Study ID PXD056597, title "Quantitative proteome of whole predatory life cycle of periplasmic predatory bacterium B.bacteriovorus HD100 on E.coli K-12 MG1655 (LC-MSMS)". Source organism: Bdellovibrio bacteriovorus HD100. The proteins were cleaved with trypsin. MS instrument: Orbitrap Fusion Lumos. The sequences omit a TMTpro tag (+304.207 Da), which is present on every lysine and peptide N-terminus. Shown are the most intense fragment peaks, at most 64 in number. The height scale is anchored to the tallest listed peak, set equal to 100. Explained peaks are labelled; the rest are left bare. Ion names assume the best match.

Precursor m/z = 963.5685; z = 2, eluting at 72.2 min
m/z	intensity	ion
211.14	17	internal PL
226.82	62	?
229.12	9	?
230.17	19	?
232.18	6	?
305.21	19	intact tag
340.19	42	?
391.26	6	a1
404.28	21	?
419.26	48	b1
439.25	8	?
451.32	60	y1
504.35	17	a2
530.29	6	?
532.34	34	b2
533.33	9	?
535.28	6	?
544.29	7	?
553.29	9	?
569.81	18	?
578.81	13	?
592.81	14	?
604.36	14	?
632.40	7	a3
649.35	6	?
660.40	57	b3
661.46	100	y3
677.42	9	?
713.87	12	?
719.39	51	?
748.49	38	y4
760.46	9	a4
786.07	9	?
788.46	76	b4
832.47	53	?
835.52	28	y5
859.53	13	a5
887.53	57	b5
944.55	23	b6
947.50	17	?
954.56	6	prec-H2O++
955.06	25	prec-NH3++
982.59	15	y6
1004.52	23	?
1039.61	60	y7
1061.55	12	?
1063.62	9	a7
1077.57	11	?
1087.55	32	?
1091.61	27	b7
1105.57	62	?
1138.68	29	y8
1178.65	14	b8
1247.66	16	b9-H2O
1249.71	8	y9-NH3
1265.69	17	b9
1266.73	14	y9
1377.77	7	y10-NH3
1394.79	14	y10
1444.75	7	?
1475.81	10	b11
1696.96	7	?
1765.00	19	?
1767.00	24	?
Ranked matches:
* NLQQVGFSSPLK | very high
PTMs: only the fixed ones
Elemental formula: C75[13C]14H146N18[15N]4O24
Error: -0.4 ppm
Matched intensity: 59%
Bonds covered: 10 of 11
From protein: Type 2 DNA topoisomerase 6 subunit B (top6B, Q6MJB6)
Protein positions: 16-27
Taxon: Bdellovibrio bacteriovorus
Precursor neutral mass: 1925.122 Da